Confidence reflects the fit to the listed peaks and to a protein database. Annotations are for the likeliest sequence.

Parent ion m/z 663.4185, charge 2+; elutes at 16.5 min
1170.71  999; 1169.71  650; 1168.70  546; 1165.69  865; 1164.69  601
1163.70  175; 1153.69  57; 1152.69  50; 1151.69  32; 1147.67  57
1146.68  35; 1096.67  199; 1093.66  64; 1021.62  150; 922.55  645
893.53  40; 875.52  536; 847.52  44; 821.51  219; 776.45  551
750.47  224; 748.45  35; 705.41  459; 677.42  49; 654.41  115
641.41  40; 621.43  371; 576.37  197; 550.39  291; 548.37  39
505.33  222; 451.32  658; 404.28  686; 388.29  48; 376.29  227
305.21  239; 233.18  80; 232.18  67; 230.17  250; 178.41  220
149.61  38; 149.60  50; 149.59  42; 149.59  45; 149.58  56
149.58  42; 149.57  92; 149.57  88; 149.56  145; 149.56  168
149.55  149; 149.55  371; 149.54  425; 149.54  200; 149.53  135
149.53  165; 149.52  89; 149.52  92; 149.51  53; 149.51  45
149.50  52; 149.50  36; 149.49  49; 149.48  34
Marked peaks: [(305.21, "whole tag"), (376.29, "a1"), (404.28, "b1"), (451.32, "y1"), (505.33, "b2"), (548.37, "a3"), (550.39, "y2"), (576.37, "b3"), (621.43, "y3"), (654.41, "p-H2O^2+"), (677.42, "a4"), (705.41, "b4"), (748.45, "a5"), (750.47, "y4"), (776.45, "b5"), (821.51, "y5"), (847.52, "a6"), (875.52, "b6"), (922.55, "y6")]
Likeliest peptide: [TMTpro]-VTAEAVK[TMTpro], very strong
Modified residues: a TMTpro tag on the N-terminus and a TMTpro tag on K7 | Error: +1.0 ppm | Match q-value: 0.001 | Source protein: Leucine-rich repeat-containing protein 42 (LRRC42, Q9Y546) | Species: Homo sapiens | Residues whose order the peaks leave open: none

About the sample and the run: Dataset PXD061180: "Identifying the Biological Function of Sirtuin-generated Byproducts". Origin (species): Homo sapiens. Recorded for this sample: strain: HCT116; material: cell lysate; extract: soluble fraction after 48-58 °C heat gradient; multiplexed treatments: water control, O-acetyl-ADP-ribose, ADP-ribose, nicotinamide, NAD, AMP (1 mM each). Enzymatic digestion was performed using trypsin. Spectra from Orbitrap Fusion Lumos, fragmentation method HCD.